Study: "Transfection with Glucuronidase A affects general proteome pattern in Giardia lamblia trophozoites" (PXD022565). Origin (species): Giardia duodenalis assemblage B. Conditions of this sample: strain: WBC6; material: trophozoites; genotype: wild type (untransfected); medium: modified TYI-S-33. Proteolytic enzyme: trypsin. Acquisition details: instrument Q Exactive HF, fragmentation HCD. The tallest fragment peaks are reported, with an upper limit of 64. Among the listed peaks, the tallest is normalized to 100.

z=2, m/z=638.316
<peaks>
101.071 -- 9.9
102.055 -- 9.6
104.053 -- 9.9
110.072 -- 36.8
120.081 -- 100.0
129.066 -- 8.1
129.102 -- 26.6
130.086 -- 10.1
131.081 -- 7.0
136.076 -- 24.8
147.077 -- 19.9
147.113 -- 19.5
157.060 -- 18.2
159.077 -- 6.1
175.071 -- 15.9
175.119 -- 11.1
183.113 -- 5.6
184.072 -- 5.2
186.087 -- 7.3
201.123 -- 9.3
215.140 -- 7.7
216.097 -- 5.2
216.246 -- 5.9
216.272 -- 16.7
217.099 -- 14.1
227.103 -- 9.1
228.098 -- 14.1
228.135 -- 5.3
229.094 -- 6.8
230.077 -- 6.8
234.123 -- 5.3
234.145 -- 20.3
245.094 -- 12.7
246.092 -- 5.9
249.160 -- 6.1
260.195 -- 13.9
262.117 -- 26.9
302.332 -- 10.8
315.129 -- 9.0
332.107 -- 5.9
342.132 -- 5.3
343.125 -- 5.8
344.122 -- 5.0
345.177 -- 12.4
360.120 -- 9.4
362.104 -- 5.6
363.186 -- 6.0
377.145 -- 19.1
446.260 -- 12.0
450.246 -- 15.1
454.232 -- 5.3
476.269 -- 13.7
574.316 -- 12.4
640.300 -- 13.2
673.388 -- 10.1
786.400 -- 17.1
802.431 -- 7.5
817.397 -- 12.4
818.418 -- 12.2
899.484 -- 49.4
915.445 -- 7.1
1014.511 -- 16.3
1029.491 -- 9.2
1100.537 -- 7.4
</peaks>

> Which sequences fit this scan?
FNDPEVQADLK (prob. 99%)

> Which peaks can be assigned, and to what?
imm F: 120.081
y8: 899.484
b2: 262.117
y1-H2O: 129.102
y1: 147.113
b3: 377.145
y9: 1014.511
y8^2: 450.246
y2: 260.195
b2-NH3: 245.094
y5: 574.316
y4: 446.260
y1-NH3: 130.086
y6: 673.388
imm Q: 101.071
imm E: 102.055
b3-NH3: 360.120
internal QAD: 315.129
y7: 802.431
internal PEVQ: 454.232
a2: 234.123
internal DPE: 342.132

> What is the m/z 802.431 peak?
m/z 802.431 is identified as y7, representing the last 7 residues (EVQADLK), charge 1+.

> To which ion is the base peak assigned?
Peak m/z 120.081 -> imm F: the immonium ion of phenylalanine.